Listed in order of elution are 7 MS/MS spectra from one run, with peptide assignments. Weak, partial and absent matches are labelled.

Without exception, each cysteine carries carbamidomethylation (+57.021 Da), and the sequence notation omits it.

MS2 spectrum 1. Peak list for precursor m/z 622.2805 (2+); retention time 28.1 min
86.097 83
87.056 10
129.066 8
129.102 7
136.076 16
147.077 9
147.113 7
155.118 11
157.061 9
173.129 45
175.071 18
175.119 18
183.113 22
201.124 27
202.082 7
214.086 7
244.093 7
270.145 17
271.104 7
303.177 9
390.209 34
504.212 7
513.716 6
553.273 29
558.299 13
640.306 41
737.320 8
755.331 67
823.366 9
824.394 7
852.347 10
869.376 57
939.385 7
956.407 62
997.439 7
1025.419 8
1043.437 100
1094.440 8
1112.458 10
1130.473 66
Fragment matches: {"175.119": "y1", "303.177": "y2", "390.209": "y3", "553.273": "y4", "640.306": "y5", "755.331": "y6", "869.376": "y7", "956.407": "y8", "1043.437": "y9", "1130.473": "y10", "201.124": "b2", "737.320": "y6-H2O", "852.347": "y7-NH3", "939.385": "y8-NH3", "1025.419": "y9-H2O", "1112.458": "y10-H2O", "183.113": "b2-H2O", "270.145": "b3-H2O", "173.129": "a2", "147.077": "internal SS-CO", "157.061": "internal SS-H2O", "175.071": "internal SS", "202.082": "internal SN", "86.097": "imm L/I", "87.056": "imm N", "136.076": "imm Y"}
First choice: LSSSNS[+27.9949]SYSQR, probability 0.90
Modified residues: formylation on S6
Explained intensity: 88%
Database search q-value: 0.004
Source protein: Putative lipoprotein (PBR_1499, D8DTR5)
Location: 113-123
Protein's organism: Segatella baroniae

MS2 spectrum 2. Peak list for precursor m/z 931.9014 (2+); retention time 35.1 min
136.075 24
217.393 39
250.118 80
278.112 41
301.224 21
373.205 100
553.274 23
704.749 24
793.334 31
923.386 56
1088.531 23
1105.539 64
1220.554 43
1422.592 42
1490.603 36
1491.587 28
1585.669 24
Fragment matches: {"373.205": "y3", "1105.539": "y9", "553.274": "y9++", "1220.554": "y10", "1422.592": "y12", "1585.669": "y13", "793.334": "y13++", "278.112": "b2", "1490.603": "b12", "1088.531": "y9-NH3", "250.118": "a2", "923.386": "p-NH3++", "136.075": "imm Y"}
First choice: NYYSDN[+0.9840]GNRYNQPEK, probability 0.90
Modified residues: deamidation on N6
Explained intensity: 84%
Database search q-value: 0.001
Source protein: Uncharacterized protein (PBR_0667, D8DZR0)
Location: 53-67
Protein's organism: Segatella baroniae

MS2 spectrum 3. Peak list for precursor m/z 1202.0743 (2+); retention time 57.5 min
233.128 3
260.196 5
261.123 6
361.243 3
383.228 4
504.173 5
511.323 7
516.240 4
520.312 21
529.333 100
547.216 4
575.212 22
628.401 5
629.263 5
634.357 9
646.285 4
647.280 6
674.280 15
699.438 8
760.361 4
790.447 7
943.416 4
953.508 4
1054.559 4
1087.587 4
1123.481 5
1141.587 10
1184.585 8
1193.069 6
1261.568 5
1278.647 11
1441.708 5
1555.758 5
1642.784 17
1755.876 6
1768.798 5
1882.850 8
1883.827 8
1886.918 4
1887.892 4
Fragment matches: {"260.196": "y2", "520.312": "y4", "634.357": "y5", "790.447": "y7", "953.508": "y8", "1054.559": "y9", "1141.587": "y10", "1278.647": "y11", "1441.708": "y12", "1555.758": "y13", "1642.784": "y14", "1755.876": "y15", "1886.918": "y16", "516.240": "b6", "647.280": "b7", "760.361": "b8", "1261.568": "b12", "1768.798": "b17", "1882.850": "b18", "1193.069": "p-NH3++", "233.128": "internal PY-CO", "261.123": "internal PY"}
First choice: AAGSTQMISNYHSTYGVNPYIK as its M+1 isotope, probability 0.99
Modified residues: none
Explained intensity: 42%
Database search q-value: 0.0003
Source protein: SusD/RagB family protein (PBR_2401, D8DUK8)
Location: 464-485
Protein's organism: Segatella baroniae

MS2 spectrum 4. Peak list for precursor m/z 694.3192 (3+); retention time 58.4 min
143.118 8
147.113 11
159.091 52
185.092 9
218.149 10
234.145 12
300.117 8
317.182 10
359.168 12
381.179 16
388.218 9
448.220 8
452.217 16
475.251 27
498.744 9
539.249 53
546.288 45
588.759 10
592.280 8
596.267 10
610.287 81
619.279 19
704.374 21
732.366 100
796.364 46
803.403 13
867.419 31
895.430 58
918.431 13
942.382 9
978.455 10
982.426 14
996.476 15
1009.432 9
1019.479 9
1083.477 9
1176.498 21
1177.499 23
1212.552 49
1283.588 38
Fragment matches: {"147.113": "y1", "234.145": "y2", "381.179": "y3", "452.217": "y4", "539.249": "y5", "610.287": "y6", "796.364": "y7", "982.426": "y9", "1083.477": "y10", "359.168": "b3", "619.279": "b5", "732.366": "b6", "895.430": "b7", "448.220": "b7++", "996.476": "b8", "498.744": "b8++", "1212.552": "b10", "1283.588": "b11", "317.182": "y3-CH4SO", "388.218": "y4-CH4SO", "475.251": "y5-CH4SO", "546.288": "y6-CH4SO", "592.280": "y6-H2O", "803.403": "y8-CH4SO", "918.431": "y9-CH4SO", "1019.479": "y10-CH4SO", "704.374": "a6", "159.091": "imm W"}
First choice: SDRPYLYTTDAWASAM[+15.9949]SK as its M+2 isotope, probability 0.99
Modified residues: oxidation on M16
Explained intensity: 83%
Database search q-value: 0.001
Source protein: Thiol oxidoreductase (PBR_0669, D8DZR2)
Location: 350-367
Protein's organism: Segatella baroniae

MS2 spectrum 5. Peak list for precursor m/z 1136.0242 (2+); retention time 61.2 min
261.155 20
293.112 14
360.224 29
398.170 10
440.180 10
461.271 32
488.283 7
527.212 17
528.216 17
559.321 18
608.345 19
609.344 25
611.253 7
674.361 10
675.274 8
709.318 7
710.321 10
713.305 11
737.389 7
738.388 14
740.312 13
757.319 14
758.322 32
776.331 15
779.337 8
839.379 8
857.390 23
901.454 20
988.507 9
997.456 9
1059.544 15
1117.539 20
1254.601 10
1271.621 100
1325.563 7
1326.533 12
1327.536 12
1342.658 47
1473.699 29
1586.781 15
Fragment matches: {"488.283": "y4", "559.321": "y5", "988.507": "y9", "1059.544": "y10", "1271.621": "y12", "1342.658": "y13", "1473.699": "y14", "1586.781": "y15", "1254.601": "y12-NH3", "779.337": "b7-H2O"}
First choice: YTNSSMLMAPDASNLDANVQK as its M+1 isotope, probability 0.90
Modified residues: none
Explained intensity: 36%
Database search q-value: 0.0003
Source protein: Putative lipoprotein (PBR_0342, D8DXZ3)
Location: 153-173
Protein's organism: Segatella baroniae

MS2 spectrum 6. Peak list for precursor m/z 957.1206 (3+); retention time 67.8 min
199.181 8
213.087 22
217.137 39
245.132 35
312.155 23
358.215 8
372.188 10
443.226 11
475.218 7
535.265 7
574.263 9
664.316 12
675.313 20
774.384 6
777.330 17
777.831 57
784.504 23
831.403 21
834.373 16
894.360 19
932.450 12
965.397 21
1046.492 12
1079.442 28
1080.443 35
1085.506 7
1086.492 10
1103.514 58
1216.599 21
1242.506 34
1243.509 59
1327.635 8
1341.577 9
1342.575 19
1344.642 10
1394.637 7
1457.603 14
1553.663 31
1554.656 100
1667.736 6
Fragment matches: {"372.188": "y4", "443.226": "y5", "574.263": "y6", "675.313": "y7", "774.384": "y8", "831.403": "y9", "932.450": "y10", "1046.492": "y11", "1103.514": "y12", "1216.599": "y13", "1394.637": "b13", "1085.506": "y12-H2O", "1086.492": "y12-NH3", "1327.635": "y14-NH3", "664.316": "y14-NH3++", "199.181": "a2"}
First choice: IIQSDDTSLSGNYMQIGNTGVTMAAN[-17.0265]GK, probability 0.40; none of these, probability 0.60

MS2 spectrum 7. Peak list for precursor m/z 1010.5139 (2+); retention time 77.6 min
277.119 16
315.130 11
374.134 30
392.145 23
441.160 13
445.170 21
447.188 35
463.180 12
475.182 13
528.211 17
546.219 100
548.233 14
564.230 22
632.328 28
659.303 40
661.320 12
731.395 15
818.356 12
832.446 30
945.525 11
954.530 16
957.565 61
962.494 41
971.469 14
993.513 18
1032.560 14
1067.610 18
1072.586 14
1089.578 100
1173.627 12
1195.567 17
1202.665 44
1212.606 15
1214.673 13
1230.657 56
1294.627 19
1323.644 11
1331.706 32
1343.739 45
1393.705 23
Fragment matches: {"632.328": "y5", "731.395": "y6", "832.446": "y7", "945.525": "y8", "1032.560": "y9", "1089.578": "y10", "1202.665": "y11", "1331.706": "y12", "818.356": "b7", "441.160": "internal N[-17.0265]DVE", "475.182": "internal YN[-17.0265]DV"}
First choice: LTYN[-17.0265]DVEIGSITVNEELK, probability 0.35; none of these, probability 0.65

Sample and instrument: The sample was taken from Segatella baroniae B14. Protein digestion was performed with trypsin. Peptides were fragmented with HCD and the spectra were recorded on Q Exactive HF.